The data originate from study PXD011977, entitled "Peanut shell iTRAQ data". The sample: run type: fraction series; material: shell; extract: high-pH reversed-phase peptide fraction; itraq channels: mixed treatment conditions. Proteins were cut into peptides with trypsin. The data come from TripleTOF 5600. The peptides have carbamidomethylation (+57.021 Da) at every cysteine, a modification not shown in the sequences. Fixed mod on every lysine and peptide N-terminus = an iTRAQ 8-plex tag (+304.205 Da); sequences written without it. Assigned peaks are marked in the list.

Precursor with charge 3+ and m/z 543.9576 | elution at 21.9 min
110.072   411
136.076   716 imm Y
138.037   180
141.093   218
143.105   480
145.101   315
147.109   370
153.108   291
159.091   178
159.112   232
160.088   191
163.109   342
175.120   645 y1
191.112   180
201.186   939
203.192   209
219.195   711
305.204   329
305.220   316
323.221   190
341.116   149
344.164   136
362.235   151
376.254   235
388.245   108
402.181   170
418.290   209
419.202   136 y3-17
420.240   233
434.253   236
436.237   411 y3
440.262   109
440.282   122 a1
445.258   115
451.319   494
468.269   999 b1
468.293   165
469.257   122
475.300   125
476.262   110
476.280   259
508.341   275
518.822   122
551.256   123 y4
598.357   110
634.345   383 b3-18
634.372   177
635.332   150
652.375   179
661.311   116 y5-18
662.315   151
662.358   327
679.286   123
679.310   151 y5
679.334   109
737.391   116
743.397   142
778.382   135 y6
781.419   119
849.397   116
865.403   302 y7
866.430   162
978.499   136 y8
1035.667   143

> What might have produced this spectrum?
YPSLSVQDNFR
Confidence: 0.90
Could also be: none close

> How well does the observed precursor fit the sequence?
The theoretical m/z is 543.9561, which gives an error of +2.7 ppm.

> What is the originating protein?
Porphobilinogen deaminase, chloroplastic (Ahy_A03g016181, A0A445E2G8), residues 186 to 196.

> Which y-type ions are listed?
y1, y3, y4, y5, y6, y7 and y8.

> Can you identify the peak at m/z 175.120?
The ion observed at m/z 175.120 is y1. It represents the last residue (R), charge 1+.